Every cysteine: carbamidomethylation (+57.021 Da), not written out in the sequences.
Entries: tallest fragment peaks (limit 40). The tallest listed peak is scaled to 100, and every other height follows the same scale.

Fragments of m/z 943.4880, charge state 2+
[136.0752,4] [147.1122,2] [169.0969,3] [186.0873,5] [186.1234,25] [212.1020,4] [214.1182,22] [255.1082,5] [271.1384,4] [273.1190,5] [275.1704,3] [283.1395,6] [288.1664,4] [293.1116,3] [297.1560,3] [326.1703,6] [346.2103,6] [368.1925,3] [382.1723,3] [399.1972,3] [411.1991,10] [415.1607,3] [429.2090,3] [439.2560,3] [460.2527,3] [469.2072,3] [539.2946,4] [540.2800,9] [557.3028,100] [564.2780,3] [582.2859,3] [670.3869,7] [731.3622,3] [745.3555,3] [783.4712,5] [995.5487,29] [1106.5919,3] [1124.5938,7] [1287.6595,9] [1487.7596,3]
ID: NVGQSLYEPDLIPNAQK, probability 99%
Calculated mass: 1884.9581 Da
Precursor error: +1.8 ppm
Intensity explained: 91%
Bond coverage: 13 of 16
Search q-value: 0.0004
Measured neutral mass: 1884.961 Da
Order not fixed by the main ion series: N1-V2, S5-L6, P9-D10
Identified fragments: 147.1122 = y1; 275.1704 = y2; 346.2103 = y3; 460.2527 = y4; 557.3028 = y5; 670.3869 = y6; 783.4712 = y7; 995.5487 = y9; 1124.5938 = y10; 1287.6595 = y11; 1487.7596 = y13; 214.1182 = b2; 271.1384 = b3; 399.1972 = b4; 540.2800 = y5-NH3; 1106.5919 = y10-H2O; 382.1723 = b4-NH3; 469.2072 = b5-NH3; 582.2859 = b6-NH3; 745.3555 = b7-NH3; 186.1234 = a2; 186.0873 = GQ internal; 212.1020 = PN internal; 255.1082 = GQS-H2O internal; 273.1190 = GQS internal; 283.1395 = PNA internal; 293.1116 = YE internal; 326.1703 = PDL internal; 411.1991 = PNAQ internal; 439.2560 = PDLI internal; 136.0752 = imm Y

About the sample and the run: Digest: trypsin. Spectra were recorded on Q Exactive using HCD fragmentation.